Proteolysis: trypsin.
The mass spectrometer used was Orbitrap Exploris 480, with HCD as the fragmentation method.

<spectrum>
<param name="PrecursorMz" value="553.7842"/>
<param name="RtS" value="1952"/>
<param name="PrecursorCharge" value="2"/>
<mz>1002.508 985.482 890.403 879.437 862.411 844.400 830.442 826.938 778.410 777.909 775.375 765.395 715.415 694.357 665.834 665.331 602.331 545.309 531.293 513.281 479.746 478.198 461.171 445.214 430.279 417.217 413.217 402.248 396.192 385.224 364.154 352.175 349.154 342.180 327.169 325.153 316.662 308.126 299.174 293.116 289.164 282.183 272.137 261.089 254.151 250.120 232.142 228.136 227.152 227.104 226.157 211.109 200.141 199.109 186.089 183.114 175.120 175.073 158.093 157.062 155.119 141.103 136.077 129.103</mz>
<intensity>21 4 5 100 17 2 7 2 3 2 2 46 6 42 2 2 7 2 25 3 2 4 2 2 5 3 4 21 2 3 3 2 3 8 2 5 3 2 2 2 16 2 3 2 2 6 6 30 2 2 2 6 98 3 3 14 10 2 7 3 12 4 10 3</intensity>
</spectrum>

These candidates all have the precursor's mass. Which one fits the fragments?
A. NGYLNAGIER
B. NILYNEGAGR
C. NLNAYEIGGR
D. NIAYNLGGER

NLNAYEIGGR, labeled C. Ion matches (b and y): 2 for A, 4 for B, 11 for C and 5 for D.

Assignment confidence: secure
Peak assignments:
879.44  y8
200.14  a2
765.40  y7
694.36  y6
228.14  b2
531.29  y5
402.25  y4
862.41  y8-NH3
289.16  y3
136.08  imm. Y
175.12  y1
342.18  b3
158.09  y1-NH3
211.11  b2-NH3
232.14  y2
325.15  b3-NH3
413.22  b4
478.20  NAYE internal
385.22  y4-NH3
349.15  NAY internal
186.09  NA internal
513.28  y5-H2O
272.14  y3-NH3
364.15  AYE internal
293.12  YE internal
396.19  b4-NH3
299.17  LNA internal